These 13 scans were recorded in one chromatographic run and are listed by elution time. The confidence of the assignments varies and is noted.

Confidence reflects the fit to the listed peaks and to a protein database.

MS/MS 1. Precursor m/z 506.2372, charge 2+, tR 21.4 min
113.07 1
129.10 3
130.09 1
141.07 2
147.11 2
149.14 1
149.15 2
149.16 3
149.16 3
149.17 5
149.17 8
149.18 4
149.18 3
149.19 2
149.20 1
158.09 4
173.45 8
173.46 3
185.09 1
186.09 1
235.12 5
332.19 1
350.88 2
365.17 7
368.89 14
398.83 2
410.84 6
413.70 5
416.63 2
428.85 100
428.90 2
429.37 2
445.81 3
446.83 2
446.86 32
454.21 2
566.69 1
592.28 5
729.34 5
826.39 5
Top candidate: NAPHMENAK (90%)
Labelled peaks: y6^2+ 365.17, y5 592.28, y7^2+ 413.70, y6 729.34, y7 826.39, a2 158.09, y1-H2O 129.10, y1 147.11, y3 332.19, y1-NH3 130.09, b2 186.09

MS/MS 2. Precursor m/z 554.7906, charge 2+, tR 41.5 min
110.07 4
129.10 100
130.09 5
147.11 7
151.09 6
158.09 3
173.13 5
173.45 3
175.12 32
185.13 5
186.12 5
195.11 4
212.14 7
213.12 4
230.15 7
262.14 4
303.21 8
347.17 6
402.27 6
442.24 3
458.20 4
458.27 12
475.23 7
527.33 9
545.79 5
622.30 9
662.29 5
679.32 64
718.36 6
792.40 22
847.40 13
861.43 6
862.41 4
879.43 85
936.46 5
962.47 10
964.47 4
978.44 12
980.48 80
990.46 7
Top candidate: KTSIGFQGDR (99%)
Labelled peaks: y8 879.43, y9 980.48, y6 679.32, y1 175.12, y7 792.40, y9-H2O 962.47, y5 622.30, b2-H2O 212.14, y4 475.23, b2 230.15, y3 347.17, y8-H2O 861.43, y6-NH3 662.29, precursor-H2O^2+ 545.79, b2-NH3 213.12, y4-NH3 458.20, y8-NH3 862.41, y1-NH3 158.09
Likely co-fragmented peptide: KMEMEPVSR (2+, m/z 553.77): y4 458.27, y6 718.36, y7 847.40, y8 978.44

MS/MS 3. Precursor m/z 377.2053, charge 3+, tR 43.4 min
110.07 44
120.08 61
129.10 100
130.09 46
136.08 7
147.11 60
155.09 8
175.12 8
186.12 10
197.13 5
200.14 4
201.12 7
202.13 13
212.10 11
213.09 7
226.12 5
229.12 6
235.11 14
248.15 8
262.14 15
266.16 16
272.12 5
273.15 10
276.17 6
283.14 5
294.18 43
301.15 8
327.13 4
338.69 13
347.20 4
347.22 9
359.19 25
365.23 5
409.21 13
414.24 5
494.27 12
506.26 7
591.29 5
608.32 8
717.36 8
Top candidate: HKVENIDFK (99%)
Labelled peaks: y1-H2O 129.10, immonium F 120.08, y1 147.11, y1-NH3 130.09, immonium H 110.07, y2 294.18, b2 266.16, y3 409.21, b4 494.27, b3-H2O 347.22, b5 608.32, b2-H2O 248.15, internal VE-CO 201.12, y2-H2O 276.17, internal VE 229.12, b3 365.23, b5-NH3 591.29

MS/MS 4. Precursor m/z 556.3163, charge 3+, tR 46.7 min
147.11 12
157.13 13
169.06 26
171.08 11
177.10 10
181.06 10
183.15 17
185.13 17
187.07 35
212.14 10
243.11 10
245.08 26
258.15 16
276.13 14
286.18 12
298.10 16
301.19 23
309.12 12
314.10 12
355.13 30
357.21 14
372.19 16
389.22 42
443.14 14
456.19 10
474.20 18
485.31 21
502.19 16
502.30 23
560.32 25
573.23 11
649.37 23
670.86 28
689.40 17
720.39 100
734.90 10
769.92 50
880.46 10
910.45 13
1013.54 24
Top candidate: KVVNGRPIGADALNSR (90%)
Labelled peaks: y14^2+ 720.39, y15^2+ 769.92, y13^2+ 670.86, y5 560.32, y10 1013.54, b4-H2O^2+ 212.14

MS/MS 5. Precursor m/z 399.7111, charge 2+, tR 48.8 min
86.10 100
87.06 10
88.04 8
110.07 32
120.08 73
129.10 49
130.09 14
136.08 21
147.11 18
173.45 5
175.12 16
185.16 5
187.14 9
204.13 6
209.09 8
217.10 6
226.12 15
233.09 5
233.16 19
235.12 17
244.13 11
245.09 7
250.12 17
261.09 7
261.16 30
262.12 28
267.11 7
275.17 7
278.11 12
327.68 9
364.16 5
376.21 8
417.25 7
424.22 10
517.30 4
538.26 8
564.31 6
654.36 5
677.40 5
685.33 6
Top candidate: YFLNGGK (55%) or AYFVNGK (15%) or anything else (30%)
The fragments do not clearly separate these candidates.
Labelled peaks (first sequence): immonium L/I 86.10, immonium F 120.08, y1-H2O 129.10, y3 261.16, immonium Y 136.08, y1 147.11, y1-NH3 130.09, y3-NH3 244.13, b3 424.22, immonium N 87.06, b4 538.26, y2 204.13

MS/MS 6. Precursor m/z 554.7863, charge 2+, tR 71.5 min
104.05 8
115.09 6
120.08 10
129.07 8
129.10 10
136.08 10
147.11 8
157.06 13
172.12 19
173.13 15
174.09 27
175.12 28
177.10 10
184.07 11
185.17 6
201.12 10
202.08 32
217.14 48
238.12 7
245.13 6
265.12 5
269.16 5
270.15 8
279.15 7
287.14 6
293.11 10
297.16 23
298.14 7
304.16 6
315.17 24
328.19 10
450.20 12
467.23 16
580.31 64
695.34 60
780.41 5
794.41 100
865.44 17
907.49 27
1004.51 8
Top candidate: NSIVDIYER (99%)
Labelled peaks: y6 794.41, y4 580.31, y5 695.34, b2 202.08, y1 175.12, a2 174.09, y7 907.49, b3 315.17, b3-H2O 297.16, y3 467.23, internal SI-CO 173.13, y3-NH3 450.20, b2-H2O 184.07, internal YE 293.11, internal IVD 328.19, immonium Y 136.08, internal SI 201.12, b3-NH3 298.14, y2-NH3 287.14, y2 304.16, internal YE-CO 265.12

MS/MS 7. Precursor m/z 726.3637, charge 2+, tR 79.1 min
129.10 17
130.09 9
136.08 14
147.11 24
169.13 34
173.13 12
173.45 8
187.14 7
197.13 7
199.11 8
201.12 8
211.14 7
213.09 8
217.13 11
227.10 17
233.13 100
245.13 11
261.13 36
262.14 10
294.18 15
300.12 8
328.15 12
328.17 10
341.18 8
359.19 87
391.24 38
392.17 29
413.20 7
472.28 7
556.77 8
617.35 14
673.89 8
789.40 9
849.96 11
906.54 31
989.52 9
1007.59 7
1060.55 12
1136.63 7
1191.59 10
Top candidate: M(ox)IMASITESIPDK (98%)
Labelled peaks: a2 233.13, y3 359.19, b2 261.13, b3 392.17, y1 147.11, y1-H2O 129.10, internal SI-CO 173.13, y10 1060.55, y2 262.14, b3-CH4SO 328.17, y11 1191.59, y7 789.40, y1-NH3 130.09, y9 989.52, internal SI 201.12, internal PD 213.09, y3-H2O 341.18, internal IP 211.14, internal SIPD 413.20, b2-CH4SO 197.13, y4 472.28

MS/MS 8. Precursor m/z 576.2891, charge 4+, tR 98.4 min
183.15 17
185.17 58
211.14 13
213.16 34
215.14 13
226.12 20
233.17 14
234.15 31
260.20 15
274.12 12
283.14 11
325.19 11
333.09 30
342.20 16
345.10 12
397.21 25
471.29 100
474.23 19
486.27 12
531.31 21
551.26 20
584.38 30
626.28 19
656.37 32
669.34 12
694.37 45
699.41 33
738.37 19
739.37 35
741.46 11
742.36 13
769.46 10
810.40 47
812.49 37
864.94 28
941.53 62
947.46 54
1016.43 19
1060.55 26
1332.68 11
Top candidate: IC(cam)GDKPLAC(cam)NILHALNDYSK (45%) or IC(cam)GDKPLAC(cam)NILHAINDYSK (45%)
Mass alone cannot separate the I and L versions.
Labelled peaks (first sequence): y8 947.46, y7 810.40, y6 739.37, y2 234.15, internal C(cam)GD 333.09, y15^2+ 864.94, y9 1060.55, y3 397.21, y5 626.28, y8^2+ 474.23, b13-NH3^2+ 738.37, b2 274.12, b12-H2O^2+ 669.34

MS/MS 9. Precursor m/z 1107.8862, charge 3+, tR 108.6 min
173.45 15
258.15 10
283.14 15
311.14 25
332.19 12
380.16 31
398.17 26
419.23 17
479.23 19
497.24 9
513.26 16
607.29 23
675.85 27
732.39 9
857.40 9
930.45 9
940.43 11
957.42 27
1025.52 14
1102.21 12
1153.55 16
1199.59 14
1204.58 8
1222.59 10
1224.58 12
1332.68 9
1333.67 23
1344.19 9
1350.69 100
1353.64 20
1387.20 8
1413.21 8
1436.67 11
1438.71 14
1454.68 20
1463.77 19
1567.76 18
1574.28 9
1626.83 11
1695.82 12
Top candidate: (pyro)-QAGASVGC(cam)SRPVAETLQYLPLDRYVGMSGQK (99%)
Labelled peaks: y12 1350.69, b5-H2O 380.16, b10 957.42, y12^2+ 675.85, b5 398.17, b4 311.14, y12-NH3 1333.67, y6 607.29, b14 1353.64, b15 1454.68, b6-H2O 479.23, y13 1463.77, b16 1567.76, y4 419.23, b12 1153.55, y9^2+ 513.26, a4 283.14, y9 1025.52, y3 332.19, precursor-NH3^3+ 1102.21, b13 1224.58, b17 1695.82, y14 1626.83, b15-H2O 1436.67, y2-NH3 258.15, y12-H2O 1332.68, y13^2+ 732.39, b6 497.24, y25^2+ 1413.21

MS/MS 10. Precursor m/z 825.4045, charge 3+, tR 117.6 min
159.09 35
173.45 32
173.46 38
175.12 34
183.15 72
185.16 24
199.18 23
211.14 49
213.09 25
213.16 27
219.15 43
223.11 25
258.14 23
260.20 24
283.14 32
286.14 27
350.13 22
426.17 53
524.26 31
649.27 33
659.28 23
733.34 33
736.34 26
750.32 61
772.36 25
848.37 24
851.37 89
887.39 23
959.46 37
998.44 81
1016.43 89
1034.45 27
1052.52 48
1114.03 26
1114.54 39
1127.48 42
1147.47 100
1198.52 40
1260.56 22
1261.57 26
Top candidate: DKWGDFPIIAAGGIWDNDDIQK (60%) or anything else (40%)
Labelled peaks: y8-NH3 1016.43, b8 959.46, immonium W 159.09, y11 isotope 1261.57, y2-NH3 258.14, y11 1260.56

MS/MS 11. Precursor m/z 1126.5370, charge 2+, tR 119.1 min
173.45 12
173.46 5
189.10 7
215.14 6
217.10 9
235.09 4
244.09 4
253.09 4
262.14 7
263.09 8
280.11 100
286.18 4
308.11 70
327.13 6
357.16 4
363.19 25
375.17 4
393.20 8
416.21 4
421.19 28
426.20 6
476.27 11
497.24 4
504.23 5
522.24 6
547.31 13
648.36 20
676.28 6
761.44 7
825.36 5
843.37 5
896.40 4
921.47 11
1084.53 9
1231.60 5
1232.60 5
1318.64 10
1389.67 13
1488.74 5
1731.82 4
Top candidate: C(cam)FITNGAVASFYC(cam)ITAITDK (99%)
Labelled peaks: a2 280.11, b2 308.11, b3 421.19, y3 363.19, y6 648.36, y12 1389.67, y5 547.31, y4 476.27, y8 921.47, y11 1318.64, y9 1084.53, a3 393.20, y7 761.44, y2 262.14, b4 522.24, internal IT 215.14, b6-NH3 676.28, y10 isotope 1232.60, y10 1231.60, b4-H2O 504.23, y13 1488.74, internal C(cam)IT-H2O 357.16, internal ITA 286.18, internal C(cam)IT 375.17

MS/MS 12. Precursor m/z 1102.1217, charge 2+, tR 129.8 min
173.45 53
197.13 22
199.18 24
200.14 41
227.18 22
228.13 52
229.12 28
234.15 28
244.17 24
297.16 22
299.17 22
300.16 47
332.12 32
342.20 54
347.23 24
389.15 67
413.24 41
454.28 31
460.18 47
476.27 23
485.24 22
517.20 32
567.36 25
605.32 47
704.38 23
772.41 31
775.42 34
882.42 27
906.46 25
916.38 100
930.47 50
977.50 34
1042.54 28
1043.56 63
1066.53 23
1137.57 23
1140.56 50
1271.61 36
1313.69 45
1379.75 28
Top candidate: IIDALNALDVEENILILGHK (90%)
Labelled peaks: b3 342.20, b4 413.24, y4 454.28, y12 1379.75, y5 567.36, a2 199.18, b2 227.18

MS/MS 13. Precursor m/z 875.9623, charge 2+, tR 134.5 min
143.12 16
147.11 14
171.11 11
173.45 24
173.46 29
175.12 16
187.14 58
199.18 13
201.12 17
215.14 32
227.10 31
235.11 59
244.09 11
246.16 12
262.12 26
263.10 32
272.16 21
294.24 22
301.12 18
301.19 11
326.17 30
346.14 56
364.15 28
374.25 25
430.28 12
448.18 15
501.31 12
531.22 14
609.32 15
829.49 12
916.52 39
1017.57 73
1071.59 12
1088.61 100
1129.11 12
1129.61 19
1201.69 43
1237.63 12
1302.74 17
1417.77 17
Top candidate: FGGADTLATSNTIAAAIR as its M+1 isotope (90%)
Labelled peaks: y11 1088.61, y10 1017.57, y12 1201.69, y9 916.52, b3 262.12, internal GGAD 301.12, y14 1417.77, y13 1302.74, y1 175.12, b5 448.18, b6-H2O 531.22, y8 829.49, y11-NH3 1071.59, y5 501.31, y4 430.28, internal GAD 244.09

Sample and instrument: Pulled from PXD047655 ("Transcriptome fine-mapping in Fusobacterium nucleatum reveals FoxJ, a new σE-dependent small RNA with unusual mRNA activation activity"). The sample is from Fusobacterium nucleatum subsp. nucleatum ATCC 23726. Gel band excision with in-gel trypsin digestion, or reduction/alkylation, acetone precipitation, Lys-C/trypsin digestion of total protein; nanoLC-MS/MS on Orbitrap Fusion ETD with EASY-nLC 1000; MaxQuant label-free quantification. Recorded for this sample: strain: ATCC 23726; material: cells; genome: NZ_CP028109.1. The sample was digested using trypsin. Instrument = Orbitrap Fusion; fragmentation = HCD.